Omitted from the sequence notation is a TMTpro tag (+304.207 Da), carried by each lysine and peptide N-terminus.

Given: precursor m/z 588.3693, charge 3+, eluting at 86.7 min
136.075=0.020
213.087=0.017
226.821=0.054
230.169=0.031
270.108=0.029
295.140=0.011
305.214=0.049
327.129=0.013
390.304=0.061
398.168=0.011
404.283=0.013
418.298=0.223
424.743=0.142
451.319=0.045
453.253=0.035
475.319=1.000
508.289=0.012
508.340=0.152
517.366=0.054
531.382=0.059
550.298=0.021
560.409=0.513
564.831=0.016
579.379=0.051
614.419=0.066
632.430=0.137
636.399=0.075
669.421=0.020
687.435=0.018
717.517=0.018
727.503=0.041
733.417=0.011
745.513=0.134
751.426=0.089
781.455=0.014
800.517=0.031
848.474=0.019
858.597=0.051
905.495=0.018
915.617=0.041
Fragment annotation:
ion	m/z
y1+ +K	451.319
y2+ +G	508.340
y3+ +A	579.379
y4+ +G	636.399
y5+ +N(+0.98)	751.426
y6+ +P	848.474
y6++	424.743
y7+ +G	905.495
y7++	453.253
b1+ +I	418.298
b2+ +L	531.382
b3+ +T	632.430
b4+ +L	745.513
b5+ +L	858.597
b6+ +G	915.617
b3-H2O+	614.419
b4-H2O+	727.503
a1+	390.304
a4+	717.517
PN(+0.98) internal	213.087
GPN(+0.98) internal	270.108
GPN(+0.98)G internal	327.129
PN(+0.98)GAG internal	398.168
intact tag	305.214
Sequences that fit:
1) ILTLLGPN(+0.98)GAGK - 0.99
PTMs: deamidation on N8 | Molecular formula: C68[13C]14H141N15[15N]4O22 | Theoretical neutral mass: 1762.0850 Da | Precursor mass error: +0.6 ppm | Cleavages seen: 11 of 11

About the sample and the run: The peptides result from digestion with trypsin. The instrument was Orbitrap Fusion Lumos.